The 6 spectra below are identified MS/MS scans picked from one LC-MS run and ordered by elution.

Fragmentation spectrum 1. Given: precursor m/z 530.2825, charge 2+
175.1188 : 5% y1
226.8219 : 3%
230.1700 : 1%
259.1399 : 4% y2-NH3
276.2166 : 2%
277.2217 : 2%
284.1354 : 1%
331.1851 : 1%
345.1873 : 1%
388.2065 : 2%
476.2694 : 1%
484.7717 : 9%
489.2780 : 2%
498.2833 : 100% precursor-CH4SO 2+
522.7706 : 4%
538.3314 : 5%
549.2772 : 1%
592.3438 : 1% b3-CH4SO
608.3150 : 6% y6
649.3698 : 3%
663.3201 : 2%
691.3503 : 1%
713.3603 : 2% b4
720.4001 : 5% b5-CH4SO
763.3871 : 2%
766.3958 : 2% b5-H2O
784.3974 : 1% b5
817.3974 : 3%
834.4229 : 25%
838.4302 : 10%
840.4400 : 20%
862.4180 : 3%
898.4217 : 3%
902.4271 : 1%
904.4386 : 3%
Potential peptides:
1. (+304.21)-M(+15.99)GFGATR - 90%
Intensity explained: 53%; Neutral mass: 1058.550 Da

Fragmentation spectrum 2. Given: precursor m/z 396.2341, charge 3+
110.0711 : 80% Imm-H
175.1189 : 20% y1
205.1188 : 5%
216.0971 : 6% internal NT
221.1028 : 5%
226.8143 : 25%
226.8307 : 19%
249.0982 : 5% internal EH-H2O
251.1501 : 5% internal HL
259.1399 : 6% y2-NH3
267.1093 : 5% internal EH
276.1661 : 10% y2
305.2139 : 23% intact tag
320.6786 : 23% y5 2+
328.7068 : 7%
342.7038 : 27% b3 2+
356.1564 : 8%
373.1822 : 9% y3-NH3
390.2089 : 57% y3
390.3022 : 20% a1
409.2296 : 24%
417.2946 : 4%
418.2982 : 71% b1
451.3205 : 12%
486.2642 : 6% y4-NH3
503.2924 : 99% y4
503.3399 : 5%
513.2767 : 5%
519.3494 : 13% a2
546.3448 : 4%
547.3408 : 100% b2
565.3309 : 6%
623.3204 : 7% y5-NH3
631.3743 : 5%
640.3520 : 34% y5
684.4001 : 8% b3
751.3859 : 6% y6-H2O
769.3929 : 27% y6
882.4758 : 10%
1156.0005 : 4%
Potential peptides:
1. (+304.21)-LEHLNTR - 99%
Intensity explained: 82%; Neutral mass: 1185.680 Da

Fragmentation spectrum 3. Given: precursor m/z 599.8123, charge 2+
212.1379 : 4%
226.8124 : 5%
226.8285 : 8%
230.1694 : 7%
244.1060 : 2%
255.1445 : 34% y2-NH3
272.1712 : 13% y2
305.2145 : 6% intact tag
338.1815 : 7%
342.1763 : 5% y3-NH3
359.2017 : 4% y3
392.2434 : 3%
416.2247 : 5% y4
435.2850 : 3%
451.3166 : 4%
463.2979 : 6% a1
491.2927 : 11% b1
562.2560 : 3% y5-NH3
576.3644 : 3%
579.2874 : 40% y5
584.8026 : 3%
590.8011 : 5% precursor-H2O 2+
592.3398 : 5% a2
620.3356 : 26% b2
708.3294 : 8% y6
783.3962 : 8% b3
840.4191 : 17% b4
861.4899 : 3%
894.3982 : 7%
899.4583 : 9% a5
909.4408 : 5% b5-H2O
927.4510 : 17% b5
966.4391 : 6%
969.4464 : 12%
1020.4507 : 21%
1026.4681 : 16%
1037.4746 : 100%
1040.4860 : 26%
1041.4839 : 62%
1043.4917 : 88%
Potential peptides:
1. (+304.21)-WEYGSPR - 99%
Intensity explained: 37%; Neutral mass: 1197.610 Da

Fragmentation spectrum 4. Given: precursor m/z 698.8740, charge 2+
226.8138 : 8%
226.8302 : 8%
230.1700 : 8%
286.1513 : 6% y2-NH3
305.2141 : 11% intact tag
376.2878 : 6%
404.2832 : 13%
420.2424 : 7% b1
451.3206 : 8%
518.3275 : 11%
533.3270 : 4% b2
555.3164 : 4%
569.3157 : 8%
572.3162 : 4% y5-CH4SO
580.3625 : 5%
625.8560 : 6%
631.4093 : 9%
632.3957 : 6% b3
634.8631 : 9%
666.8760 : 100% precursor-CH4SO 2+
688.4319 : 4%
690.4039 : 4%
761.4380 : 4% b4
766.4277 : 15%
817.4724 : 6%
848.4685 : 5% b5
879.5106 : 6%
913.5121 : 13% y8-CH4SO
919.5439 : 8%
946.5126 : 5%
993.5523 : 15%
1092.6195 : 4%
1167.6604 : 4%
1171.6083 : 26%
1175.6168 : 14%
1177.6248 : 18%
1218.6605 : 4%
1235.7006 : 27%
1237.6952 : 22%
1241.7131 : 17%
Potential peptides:
1. (+304.21)-DLVESVM(+15.99)QR - 90%
Intensity explained: 35%; Neutral mass: 1395.733 Da

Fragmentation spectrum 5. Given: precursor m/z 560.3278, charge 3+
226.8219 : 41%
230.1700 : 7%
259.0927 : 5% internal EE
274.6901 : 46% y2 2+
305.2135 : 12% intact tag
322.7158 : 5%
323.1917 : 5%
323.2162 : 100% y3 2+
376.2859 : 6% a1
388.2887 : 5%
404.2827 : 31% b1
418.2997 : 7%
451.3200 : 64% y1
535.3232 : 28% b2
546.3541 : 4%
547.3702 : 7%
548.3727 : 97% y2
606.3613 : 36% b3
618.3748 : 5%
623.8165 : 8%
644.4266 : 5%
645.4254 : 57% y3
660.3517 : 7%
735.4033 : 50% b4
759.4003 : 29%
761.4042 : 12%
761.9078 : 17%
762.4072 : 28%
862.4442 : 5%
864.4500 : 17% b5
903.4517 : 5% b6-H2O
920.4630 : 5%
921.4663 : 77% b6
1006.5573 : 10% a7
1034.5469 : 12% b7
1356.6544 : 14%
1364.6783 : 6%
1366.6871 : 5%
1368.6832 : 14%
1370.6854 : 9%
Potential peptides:
1. (+304.21)-VMAEEGLPPK(+304.21) - 99%
Intensity explained: 72%; Neutral mass: 1677.962 Da

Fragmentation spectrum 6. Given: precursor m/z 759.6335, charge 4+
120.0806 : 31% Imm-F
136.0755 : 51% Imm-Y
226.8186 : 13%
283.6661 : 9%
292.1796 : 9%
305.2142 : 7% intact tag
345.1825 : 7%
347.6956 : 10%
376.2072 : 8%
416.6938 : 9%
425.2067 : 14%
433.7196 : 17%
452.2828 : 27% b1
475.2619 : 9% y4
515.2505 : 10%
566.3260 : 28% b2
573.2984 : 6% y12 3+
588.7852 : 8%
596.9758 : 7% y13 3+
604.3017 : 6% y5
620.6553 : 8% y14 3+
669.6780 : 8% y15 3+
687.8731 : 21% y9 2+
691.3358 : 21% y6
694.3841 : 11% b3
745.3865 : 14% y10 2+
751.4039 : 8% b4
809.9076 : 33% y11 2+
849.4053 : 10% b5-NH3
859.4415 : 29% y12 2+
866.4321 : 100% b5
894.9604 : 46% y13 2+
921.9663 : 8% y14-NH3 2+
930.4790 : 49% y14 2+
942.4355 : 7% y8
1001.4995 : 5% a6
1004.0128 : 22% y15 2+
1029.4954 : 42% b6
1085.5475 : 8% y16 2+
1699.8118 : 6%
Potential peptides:
1. (+304.21)-FNQGDYFAAVEDK(+304.21)NHSENVSR - 99%
Intensity explained: 84%; Neutral mass: 3034.505 Da

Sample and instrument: Digestion: trypsin. What were the spectra measured on? Orbitrap Fusion Lumos.